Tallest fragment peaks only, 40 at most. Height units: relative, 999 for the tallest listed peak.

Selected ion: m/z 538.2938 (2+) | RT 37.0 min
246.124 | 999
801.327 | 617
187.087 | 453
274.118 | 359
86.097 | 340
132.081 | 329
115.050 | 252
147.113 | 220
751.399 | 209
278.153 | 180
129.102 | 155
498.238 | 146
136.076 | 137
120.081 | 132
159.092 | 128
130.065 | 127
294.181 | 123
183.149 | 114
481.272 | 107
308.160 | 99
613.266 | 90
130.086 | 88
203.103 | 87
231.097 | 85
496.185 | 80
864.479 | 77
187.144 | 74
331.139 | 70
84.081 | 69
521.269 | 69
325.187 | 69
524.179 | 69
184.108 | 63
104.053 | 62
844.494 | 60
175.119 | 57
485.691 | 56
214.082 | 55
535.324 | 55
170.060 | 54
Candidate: NPISEQLFK
Assignment confidence: secure, 99%
Next best: none in contention
Modified residues: none | Calculated mass: 1074.5710 Da | Explained intensity: 27% | Source protein: Uridine 5'-monophosphate synthase (PSYICH_LOCUS11791, A0A9P0GGE8) | Taxon: Psylliodes chrysocephalus | Observed mass: 1074.573 Da | Stretches of unproven order: S4-E5, Q6-L7
Fragment ions: 86.097 is imm L/I, 147.113 is y1, 751.399 is y6, 129.102 is y1-H2O, 120.081 is imm F, 294.181 is y2, 481.272 is y8²⁺, 308.160 is b3-NH3, 130.086 is y1-NH3, 864.479 is y7, 84.081 is imm K-NH3, 325.187 is b3, 184.108 is a2, 535.324 is y4
Likely interfering peptide: SWGMDGYMK (2+), giving 274.118 is b2, 278.153 is y2, 331.139 is b3, 498.238 is y4, 613.266 is y5, 801.327 is y7

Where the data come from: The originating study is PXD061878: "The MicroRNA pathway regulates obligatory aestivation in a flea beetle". The biological source of the sample is Psylliodes chrysocephalus. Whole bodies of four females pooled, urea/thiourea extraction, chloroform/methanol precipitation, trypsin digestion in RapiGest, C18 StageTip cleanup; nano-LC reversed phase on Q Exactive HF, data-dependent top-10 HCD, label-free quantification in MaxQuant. Experimental condition: material: whole body, adult females (pool of 4). Proteolysis: trypsin. Fragmentation used: HCD.